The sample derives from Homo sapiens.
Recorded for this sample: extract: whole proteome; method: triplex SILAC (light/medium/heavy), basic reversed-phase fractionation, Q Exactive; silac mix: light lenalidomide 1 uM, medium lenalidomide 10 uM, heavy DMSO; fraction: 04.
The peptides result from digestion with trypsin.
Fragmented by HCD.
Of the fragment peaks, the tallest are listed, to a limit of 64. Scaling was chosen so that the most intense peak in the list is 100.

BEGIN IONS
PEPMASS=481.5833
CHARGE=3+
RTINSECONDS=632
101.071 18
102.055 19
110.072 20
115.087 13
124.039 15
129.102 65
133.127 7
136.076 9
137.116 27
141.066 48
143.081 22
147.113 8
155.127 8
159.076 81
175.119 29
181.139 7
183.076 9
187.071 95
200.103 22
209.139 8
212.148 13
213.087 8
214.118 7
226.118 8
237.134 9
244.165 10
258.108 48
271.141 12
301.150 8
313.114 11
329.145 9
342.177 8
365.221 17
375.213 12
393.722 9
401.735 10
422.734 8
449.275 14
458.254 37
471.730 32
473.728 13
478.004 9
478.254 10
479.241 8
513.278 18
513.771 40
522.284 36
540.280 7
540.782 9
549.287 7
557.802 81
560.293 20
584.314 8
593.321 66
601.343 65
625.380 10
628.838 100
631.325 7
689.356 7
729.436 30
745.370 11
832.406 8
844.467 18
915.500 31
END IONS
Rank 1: GEAAAQADKPNSKR [99%]
Calculated monoisotopic mass: 1441.7274 Da
Explained intensity: 66%
Backbone bonds with an ion: 9 of 13
Protein match: Inhibitor of growth protein 1 (ING1, Q9UK53)
Residues: 279-292
Observed mass: 1441.728 Da
Stretches of unproven order: G1-E2, P10-K13
Peak labels: {"immonium Q": 101.071, "immonium E": 102.055, "internal-AA-CO": 115.087, "internal-AA": 143.081, "a2": 159.076, "y1": 175.119, "b2": 187.071, "internal-AQ": 200.103, "internal-AAA": 214.118, "b3": 258.108, "internal-AAQ": 271.141, "a4": 301.150, "b4": 329.145, "internal-AAAQ": 342.177, "y6++": 365.221, "y7++": 422.734, "y8++": 458.254, "y9-H2O++": 513.278, "y9-NH3++": 513.771, "y9++": 522.284, "y10-NH3++": 549.287, "y10++": 557.802, "y5-NH3": 584.314, "y11++": 593.321, "y5": 601.343, "y12++": 628.838, "y6": 729.436, "y7": 844.467, "y8": 915.500}